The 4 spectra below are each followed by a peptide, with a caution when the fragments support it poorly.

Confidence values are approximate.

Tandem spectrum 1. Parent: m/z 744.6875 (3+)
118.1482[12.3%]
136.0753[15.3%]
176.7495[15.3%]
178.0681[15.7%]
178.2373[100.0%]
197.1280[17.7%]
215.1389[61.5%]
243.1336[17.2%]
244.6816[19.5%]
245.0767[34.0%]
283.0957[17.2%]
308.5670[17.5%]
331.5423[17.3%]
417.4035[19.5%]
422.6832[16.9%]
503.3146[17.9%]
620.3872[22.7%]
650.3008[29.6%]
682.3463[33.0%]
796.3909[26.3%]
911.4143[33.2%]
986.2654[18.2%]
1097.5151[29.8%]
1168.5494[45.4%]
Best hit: EILDEAYVMASVDNPHVC[Carbamidomethyl]R[Methyl], doubtful, 35%
Fragment annotation:
215.1389: a2
1168.5494: y10
245.0767: int DE
911.4143: y7
682.3463: y5
1097.5151: y9
650.3008: y11 2+
796.3909: y6
243.1336: b2
136.0753: imm Y

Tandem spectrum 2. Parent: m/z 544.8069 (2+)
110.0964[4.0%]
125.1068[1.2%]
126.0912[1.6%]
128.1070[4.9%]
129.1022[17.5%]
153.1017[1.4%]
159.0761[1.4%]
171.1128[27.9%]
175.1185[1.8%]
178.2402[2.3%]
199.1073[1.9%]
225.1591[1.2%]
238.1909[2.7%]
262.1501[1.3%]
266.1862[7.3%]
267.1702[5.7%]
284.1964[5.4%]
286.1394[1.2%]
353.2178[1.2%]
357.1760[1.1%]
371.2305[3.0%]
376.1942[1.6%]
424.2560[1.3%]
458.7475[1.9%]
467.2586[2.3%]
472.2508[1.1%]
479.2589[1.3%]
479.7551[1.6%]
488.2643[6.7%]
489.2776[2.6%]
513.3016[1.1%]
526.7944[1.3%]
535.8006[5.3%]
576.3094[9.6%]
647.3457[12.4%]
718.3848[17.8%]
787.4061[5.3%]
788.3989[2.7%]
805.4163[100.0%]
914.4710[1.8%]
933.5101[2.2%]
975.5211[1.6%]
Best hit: [Acetyl]-LKSAASLNSR, leaning, 80%
Fragment annotation:
805.4163: y8
718.3848: y7
647.3457: y6
576.3094: y5
266.1862: b2-H2O
267.1702: b2-NH3
284.1964: b2
787.4061: y8-H2O
535.8006: precursor-H2O 2+
128.1070: a1
371.2305: b3
489.2776: y4
467.2586: y9 2+
933.5101: y9
458.7475: y9-NH3 2+
175.1185: y1
376.1942: y3
159.0761: int SA
262.1501: y2
424.2560: b4-H2O
353.2178: b3-H2O
472.2508: y4-NH3
513.3016: b5

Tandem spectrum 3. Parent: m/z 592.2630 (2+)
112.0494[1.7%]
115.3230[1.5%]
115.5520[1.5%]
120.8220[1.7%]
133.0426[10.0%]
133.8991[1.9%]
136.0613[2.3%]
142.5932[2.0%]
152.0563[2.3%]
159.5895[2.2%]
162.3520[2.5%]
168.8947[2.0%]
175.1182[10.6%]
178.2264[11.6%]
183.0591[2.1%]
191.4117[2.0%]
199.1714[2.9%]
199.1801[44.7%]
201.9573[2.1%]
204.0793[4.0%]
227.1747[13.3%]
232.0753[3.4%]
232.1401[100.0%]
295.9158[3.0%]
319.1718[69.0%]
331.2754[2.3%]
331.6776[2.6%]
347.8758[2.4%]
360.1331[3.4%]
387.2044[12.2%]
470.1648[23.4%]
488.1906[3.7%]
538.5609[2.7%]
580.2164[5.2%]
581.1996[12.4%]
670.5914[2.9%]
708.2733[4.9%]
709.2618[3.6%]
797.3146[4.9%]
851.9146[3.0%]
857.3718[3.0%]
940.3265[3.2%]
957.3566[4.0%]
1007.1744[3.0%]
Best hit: IIC[Carbamidomethyl]AQQC[Trioxidation]SGR, fairly confident, 90%
Precursor error: -0.6 ppm; Intensity explained: 83%; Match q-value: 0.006
Fragment annotation:
232.1401: y2
319.1718: y3
199.1801: a2
470.1648: y4
227.1747: b2
581.1996: y5-NH3
387.2044: b3
175.1182: y1
133.0426: imm C(cam)
580.2164: y5-H2O
797.3146: y7
708.2733: y6-H2O
204.0793: int C[Carbamidomethyl]A-CO
957.3566: y8
488.1906: int C[Carbamidomethyl]AQQ
709.2618: y6-NH3
360.1331: int C[Carbamidomethyl]AQ
232.0753: int C[Carbamidomethyl]A
940.3265: y8-NH3

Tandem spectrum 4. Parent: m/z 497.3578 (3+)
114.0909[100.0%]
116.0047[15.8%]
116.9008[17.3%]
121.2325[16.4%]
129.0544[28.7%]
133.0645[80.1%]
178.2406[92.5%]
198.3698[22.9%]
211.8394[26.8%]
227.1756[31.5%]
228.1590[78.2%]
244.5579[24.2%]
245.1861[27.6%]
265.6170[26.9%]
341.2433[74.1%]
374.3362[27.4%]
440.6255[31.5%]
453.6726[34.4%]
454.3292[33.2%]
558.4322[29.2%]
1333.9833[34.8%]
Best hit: IILLKPIIKVLPK with an M+2 precursor, doubtful, 25%
Fragment annotation:
454.3292: y8 2+
227.1756: b2

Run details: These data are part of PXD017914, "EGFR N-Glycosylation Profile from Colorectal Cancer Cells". Source species: Homo sapiens. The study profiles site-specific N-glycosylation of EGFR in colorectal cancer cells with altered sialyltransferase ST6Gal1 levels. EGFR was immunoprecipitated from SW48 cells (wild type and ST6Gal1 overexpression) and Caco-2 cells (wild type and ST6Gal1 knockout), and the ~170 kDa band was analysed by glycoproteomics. Proteolysis: trypsin. Instrument: Orbitrap Fusion; fragmentation: HCD.